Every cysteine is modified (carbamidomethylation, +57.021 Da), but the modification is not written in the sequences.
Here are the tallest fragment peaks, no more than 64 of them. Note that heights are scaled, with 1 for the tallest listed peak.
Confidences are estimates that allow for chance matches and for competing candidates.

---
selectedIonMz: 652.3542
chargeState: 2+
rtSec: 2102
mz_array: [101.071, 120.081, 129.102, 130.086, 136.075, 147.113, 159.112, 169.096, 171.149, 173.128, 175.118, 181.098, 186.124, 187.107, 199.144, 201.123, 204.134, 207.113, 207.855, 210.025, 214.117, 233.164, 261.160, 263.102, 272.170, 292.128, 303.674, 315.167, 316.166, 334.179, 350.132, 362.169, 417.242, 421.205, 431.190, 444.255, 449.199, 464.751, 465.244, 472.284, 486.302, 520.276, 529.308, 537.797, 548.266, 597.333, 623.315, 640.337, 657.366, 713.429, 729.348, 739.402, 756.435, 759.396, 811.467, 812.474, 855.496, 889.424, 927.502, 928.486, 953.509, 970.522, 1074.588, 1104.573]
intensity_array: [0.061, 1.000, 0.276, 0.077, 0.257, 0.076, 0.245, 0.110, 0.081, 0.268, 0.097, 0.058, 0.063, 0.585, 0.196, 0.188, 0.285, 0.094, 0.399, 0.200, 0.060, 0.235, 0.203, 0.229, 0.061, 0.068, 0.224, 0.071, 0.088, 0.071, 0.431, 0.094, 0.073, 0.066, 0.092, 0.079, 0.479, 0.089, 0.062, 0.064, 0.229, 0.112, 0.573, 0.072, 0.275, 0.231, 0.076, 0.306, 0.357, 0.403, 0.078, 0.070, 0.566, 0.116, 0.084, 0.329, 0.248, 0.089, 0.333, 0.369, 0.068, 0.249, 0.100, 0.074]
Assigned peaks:
  147.113 y(1) +K
  204.134 y(2) +G
  472.284 y(4) +PK[Carbamyl]
  529.308 y(5) +G
  657.366 y(6) +Q
  756.435 y(7) +V
  855.496 y(8) +V
  970.522 y(9) +D
  187.107 b(2) +VS
  334.179 b(3) +F
  449.199 b(4) +D
  548.266 b(5) +V
  129.102 y(1)-18
  130.086 y(1)-17
  186.124 y(2)-18
  640.337 y(6)-17
  739.402 y(7)-17
  953.509 y(9)-17
  169.096 b(2)-18
  316.166 b(3)-18
  431.190 b(4)-18
  159.112 a(2)
  421.205 a(4)
  520.276 a(5)
  171.149 VV-28 internal
  199.144 VV internal
  263.102 FD internal
  350.132 SFD internal
  362.169 FDV internal
  101.071 immonium Q
  120.081 immonium F
Peptide candidates:
- VSFDVVQGPK[Carbamyl]GK (fairly high)
PTMs: carbamylation on K10
Backbone bonds with an ion: 9 of 11
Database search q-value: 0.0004
Order not fixed by the main ion series: V1-S2, P9-K10

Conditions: Species of origin: Burkholderia sp. H5.7(2011). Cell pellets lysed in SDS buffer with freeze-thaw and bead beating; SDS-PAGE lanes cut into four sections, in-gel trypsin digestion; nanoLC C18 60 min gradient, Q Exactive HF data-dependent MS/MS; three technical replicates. Conditions of this sample: strain: SRS-46; genome: SAMN08567954; material: cells; treatment: untreated (no uranium); dose: 0 µM uranium; time: 1 day; medium: 4 M medium with 0.04% yeast extract. Protease used: trypsin.